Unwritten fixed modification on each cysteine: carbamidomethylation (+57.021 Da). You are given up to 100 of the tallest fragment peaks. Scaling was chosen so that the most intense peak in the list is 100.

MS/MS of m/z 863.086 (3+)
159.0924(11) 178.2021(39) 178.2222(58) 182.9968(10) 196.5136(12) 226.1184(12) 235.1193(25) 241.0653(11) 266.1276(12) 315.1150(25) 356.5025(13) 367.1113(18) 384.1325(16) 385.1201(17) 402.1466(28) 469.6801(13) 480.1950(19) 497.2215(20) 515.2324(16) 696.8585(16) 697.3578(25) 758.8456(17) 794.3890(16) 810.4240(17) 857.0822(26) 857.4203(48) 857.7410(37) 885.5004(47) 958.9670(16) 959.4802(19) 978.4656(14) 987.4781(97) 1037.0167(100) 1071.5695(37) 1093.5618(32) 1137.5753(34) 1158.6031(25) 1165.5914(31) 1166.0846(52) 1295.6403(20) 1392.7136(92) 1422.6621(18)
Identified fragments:
y7 885.5004
y8 +W 1071.5695
y9 +S 1158.6031
y10 +H 1295.6403
y11 +P 1392.7136
y11++ 696.8585
y16++ 958.9670
y17++ +G 987.4781
y18++ +V 1037.0167
y19++ +I 1093.5618
y21++ +GS 1165.5914
b3 +CPG 315.1150
b4 +S 402.1466
b5 +I 515.2324
b15++ 758.8456
y17-H2O++ 978.4656
b4-H2O 384.1325
b5-H2O 497.2215
prec-H2O+++ 857.0822
prec-NH3+++ 857.4203
int HP 235.1193
immonium W 159.0924
y11++ isotope 697.3578
y21++ isotope 1166.0846
Peptide call: CPGSIVGGCVAHPHSWPWQVSLR
Match probability: 99%
Calculated monoisotopic mass: 2586.2373 Da
Bonds covered: 11 of 22
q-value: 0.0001
Order taken from the database: C1-P2, G8-H12, P17-R23

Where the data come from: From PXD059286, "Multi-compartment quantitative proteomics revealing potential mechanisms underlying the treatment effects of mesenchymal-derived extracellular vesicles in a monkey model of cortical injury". This one is from Macaca mulatta. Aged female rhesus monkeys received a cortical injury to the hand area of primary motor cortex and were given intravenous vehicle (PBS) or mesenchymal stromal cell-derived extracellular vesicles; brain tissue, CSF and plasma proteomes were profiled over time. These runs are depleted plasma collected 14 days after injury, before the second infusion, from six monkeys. Sample details: material: depleted plasma; health: cortical injury of primary motor cortex; time: 14 days after injury (before second infusion). Protease: trypsin. Spectra were recorded on Orbitrap Fusion Lumos using HCD fragmentation.